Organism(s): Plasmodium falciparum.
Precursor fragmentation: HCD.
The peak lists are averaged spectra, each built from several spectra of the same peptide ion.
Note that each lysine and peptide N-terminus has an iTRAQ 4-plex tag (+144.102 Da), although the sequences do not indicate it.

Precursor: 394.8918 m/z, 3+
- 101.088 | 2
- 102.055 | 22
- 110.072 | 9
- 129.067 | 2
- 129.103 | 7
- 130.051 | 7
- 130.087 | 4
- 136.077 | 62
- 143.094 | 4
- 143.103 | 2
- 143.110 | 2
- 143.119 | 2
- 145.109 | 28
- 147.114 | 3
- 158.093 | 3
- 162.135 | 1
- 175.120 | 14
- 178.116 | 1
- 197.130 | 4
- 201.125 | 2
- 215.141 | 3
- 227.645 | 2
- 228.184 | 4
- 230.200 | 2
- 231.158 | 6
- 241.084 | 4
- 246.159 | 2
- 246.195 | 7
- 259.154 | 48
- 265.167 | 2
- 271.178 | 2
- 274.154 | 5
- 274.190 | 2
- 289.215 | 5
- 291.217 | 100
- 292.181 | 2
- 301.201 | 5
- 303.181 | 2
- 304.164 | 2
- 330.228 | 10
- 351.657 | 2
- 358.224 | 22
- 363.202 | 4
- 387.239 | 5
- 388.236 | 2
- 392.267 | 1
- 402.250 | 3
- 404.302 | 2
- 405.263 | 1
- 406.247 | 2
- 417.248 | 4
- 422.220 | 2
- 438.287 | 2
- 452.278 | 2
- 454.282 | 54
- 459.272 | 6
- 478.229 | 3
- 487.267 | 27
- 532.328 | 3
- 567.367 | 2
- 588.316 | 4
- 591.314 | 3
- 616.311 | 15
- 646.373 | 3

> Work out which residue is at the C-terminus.
The residue is lysine (K).

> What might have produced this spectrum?
NVEEIYK
Estimated confidence: 0.99

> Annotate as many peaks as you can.
291.22 = y1 +K | 454.28 = y2 +Y | 227.65 = y2^2+ | 567.37 = y3 +I | 259.15 = b1 +N | 358.22 = b2 +V | 487.27 = b3 +E | 616.31 = b4 +E | 274.19 = y1-NH3 | 231.16 = a1 | 330.23 = a2 | 459.27 = a3 | 588.32 = a4 | 102.06 = imm. E | 136.08 = imm. Y | 145.11 = cleaved tag

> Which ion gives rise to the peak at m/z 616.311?
The ion b4 gives the peak at m/z 616.311; it corresponds to the first 4 residues (NVEE), charge 1+.

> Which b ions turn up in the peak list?
b1, b2, b3 and b4.

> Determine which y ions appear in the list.
y1, y2 and y3.